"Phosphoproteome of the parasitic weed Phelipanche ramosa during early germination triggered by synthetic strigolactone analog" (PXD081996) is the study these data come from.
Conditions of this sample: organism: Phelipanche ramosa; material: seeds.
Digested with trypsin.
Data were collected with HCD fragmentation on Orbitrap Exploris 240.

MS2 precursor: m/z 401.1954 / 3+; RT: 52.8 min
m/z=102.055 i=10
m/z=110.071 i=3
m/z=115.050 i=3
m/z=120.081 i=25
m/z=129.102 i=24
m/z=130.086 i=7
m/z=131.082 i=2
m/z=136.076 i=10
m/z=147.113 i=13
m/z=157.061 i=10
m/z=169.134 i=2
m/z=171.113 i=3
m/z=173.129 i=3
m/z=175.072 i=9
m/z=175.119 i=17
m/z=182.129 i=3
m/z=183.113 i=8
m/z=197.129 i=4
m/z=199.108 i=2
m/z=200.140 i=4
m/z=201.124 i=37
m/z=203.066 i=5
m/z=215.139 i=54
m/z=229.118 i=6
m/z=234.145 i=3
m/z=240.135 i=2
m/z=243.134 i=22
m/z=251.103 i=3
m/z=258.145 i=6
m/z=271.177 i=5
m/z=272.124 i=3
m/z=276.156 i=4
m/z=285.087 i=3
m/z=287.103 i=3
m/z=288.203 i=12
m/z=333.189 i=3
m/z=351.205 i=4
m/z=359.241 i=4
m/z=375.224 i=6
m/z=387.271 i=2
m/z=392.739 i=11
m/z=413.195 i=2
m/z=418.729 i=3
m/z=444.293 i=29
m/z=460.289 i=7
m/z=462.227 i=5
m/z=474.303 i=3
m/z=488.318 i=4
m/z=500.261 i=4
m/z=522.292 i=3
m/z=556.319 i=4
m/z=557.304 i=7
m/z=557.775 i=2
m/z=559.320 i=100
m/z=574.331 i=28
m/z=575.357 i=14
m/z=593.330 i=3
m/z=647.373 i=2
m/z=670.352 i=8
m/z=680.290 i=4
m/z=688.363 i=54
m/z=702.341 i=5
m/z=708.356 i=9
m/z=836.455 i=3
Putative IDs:
#1 SDYKDAFVEK	firm
Formula: C54H80N12O19
Calculated mass: 1200.5663 Da
Share of listed intensity explained: 23%
Bonds covered: 9 of 9
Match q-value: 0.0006
Measured neutral mass: 1200.564 Da
Ion assignments:
- immonium F, 120.081
- y1-H2O, 129.102
- y1, 147.113
- immonium Y, 136.076
- immonium E, 102.055
- a2, 175.072
- y6, 708.356
- y1-NH3, 130.086
- y2-H2O, 258.145
- y3, 375.224
- b2, 203.066
- y8^2, 500.261
- y2, 276.156
- b6, 680.290
- y7^2, 418.729
- y4, 522.292
- y7, 836.455
- y5, 593.330
- y9^2, 557.775